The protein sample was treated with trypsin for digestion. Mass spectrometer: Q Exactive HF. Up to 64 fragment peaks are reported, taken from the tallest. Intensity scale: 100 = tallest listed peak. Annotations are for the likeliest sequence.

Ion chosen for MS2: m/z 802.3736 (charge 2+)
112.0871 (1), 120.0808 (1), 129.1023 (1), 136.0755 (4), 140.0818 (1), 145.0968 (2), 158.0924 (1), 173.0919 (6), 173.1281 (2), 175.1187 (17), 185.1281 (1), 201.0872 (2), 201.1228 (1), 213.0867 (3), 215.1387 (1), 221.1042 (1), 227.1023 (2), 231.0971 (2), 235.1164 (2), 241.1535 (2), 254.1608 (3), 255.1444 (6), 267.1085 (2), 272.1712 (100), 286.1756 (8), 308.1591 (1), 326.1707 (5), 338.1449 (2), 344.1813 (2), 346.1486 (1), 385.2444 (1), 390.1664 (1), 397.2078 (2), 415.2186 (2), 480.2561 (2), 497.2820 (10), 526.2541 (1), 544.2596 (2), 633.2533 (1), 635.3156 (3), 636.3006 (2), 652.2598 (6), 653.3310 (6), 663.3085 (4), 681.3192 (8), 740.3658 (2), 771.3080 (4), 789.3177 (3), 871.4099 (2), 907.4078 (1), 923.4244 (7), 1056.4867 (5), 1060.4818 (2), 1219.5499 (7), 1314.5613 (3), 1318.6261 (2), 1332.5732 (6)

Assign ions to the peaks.
  112.0871 imm. R-NH3
  120.0808 imm. F
  136.0755 imm. Y
  158.0924 y1-NH3
  173.0919 internal AE-CO
  175.1187 y1
  185.1281 internal LA
  201.0872 internal AE
  213.0867 b2-H2O
  215.1387 internal TL
  227.1023 internal PE
  231.0971 b2
  235.1164 internal HP
  254.1608 y2-H2O
  255.1444 y2-NH3
  267.1085 internal EH
  272.1712 y2
  286.1756 internal TLA
  326.1707 b3-H2O
  338.1449 internal AEH
  344.1813 b3
  390.1664 internal PEY
  397.2078 b4-H2O
  415.2186 b4
  526.2541 b5-H2O
  544.2596 b5
  652.2598 internal PEYFD
  663.3085 b6-H2O
  681.3192 b6
  907.4078 b8
  923.4244 y7
  1060.4818 y8
  1314.5613 b11-H2O
  1332.5732 b11

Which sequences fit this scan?
1. ETLAEHPEYFDPR [99%]

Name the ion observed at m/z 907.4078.
m/z 907.4078 is b8: the first 8 residues (ETLAEHPE), charge 1+.

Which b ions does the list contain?
b2, b3, b4, b5, b6, b8 and b11.

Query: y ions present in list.
y1, y2, y7 and y8.

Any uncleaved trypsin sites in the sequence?
Zero.